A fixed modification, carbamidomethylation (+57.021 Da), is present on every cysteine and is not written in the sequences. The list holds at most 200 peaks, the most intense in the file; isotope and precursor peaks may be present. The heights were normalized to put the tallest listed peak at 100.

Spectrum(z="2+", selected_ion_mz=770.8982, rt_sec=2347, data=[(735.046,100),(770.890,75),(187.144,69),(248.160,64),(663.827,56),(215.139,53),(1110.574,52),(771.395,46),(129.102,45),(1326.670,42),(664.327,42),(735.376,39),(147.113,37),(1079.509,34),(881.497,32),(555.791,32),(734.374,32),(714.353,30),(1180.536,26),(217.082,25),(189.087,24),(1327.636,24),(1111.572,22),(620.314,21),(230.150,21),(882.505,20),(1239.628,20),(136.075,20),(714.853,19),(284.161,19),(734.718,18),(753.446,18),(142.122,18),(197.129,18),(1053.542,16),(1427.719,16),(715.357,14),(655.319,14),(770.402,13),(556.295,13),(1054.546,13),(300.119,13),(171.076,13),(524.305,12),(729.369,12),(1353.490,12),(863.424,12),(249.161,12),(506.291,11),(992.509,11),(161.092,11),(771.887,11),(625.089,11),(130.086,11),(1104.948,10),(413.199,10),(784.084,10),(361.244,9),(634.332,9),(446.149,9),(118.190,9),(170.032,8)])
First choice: ITSEGGDGATKYITK, 0.99
Calculated mass: 1539.7781 Da
Backbone bonds with an ion: 11 of 14
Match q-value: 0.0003
Protein: Neurofilament medium polypeptide (Nefm, P08553)
Position in protein: 793-807
Species: Mus musculus
Precursor neutral mass: 1539.782 Da
Residues the ladder does not order: G6-D7, G8-A9, T10-K11
Peaks accounted for: y1+ = 147.113; y2+ = 248.160; y3+ = 361.244; y4+ = 524.305; y6+ = 753.446; y8+ = 881.497; y10+ = 1053.542; y11+ = 1110.574; y11++ = 555.791; y12+ = 1239.628; y12++ = 620.314; y13+ = 1326.670; y13++ = 663.827; y14+ = 1427.719; y14++ = 714.353; b2+ = 215.139; b12+ = 1180.536; y1-H2O+ = 129.102; y1-NH3+ = 130.086; y2-H2O+ = 230.150; y4-H2O+ = 506.291; y13-NH3++ = 655.319; b2-H2O+ = 197.129; b3-H2O+ = 284.161; b4-H2O+ = 413.199; a2+ = 187.144; prec++ = 770.890; int. TS-CO = 161.092; int. TS-H2O = 171.076; int. TS = 189.087; int. SE = 217.082; imm(Y) = 136.075; y2+ iso1 = 249.161; y11++ iso1 = 556.295; y13++ iso1 = 664.327; y14++ iso1 = 714.853; y14++ iso2 = 715.357; prec++ iso1 = 771.395; y8+ iso1 = 882.505; y10+ iso1 = 1054.546; y11+ iso1 = 1111.572

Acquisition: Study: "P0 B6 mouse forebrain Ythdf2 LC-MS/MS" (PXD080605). Taxonomy: Mus musculus. The study identifies proteins that interact with the m6A reader Ythdf2 in newborn (P0) mouse forebrain, and asks how m6A loss changes these interactions. Forebrain lysates from Mettl14 Nestin-Cre conditional knockout and wild-type mice were immunoprecipitated with an anti-Ythdf2 antibody or with control IgG, and the bound proteins were analysed by LC-MS/MS. Recorded for this sample: strain: C57BL/6; material: forebrain; time: postnatal day 0; genotype: wild type; treatment: Ythdf2 antibody pull-down; extract: co-immunoprecipitation, in-gel digest. The peptides result from digestion with trypsin. Mass spectrometer Q Exactive Plus, fragmentation HCD.